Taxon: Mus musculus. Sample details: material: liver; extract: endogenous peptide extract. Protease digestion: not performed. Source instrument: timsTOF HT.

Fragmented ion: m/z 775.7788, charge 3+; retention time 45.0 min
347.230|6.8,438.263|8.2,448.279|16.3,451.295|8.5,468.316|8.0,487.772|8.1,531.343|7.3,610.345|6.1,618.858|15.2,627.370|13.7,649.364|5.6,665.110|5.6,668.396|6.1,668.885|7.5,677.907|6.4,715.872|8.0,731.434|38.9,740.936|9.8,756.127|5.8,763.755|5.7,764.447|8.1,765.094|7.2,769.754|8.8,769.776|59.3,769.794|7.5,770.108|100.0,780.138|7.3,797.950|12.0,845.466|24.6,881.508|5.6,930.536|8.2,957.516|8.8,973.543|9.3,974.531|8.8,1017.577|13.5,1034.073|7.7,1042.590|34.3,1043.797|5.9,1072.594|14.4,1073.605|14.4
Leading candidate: QILIKWLQTEVQNPSVTSKI, probability 90%
Modified residues: none; Chemical formula: C106H177N27O31; Calculated mass: 2324.3104 Da; Matched intensity: 74%; Bonds covered: 9 of 19; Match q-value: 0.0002; Organism: Mus musculus; Neutral mass: 2324.315 Da; Order not fixed by the main ion series: Q1-I2, K5-L7, Q8-E10, P14-V16, S18-I20
Assignments: 770.108 = p-NH3+++ | 769.776 = p-H2O+++ | 731.434 = y7 | 1042.590 = y18++ | 845.466 = y8 | 448.279 = y4 | 618.858 = b10-NH3++ | 1073.605 = y10 M+1 | 1072.594 = y10 | 627.370 = b10++ | 797.950 = b13++ | 740.936 = b12++ | 973.543 = y9 | 451.295 = b4-NH3 | 930.536 = b16-H2O++ | 468.316 = b4 | 715.872 = y13++ | 1034.073 = y18-NH3++ | 347.230 = y3 | 668.396 = b11-NH3++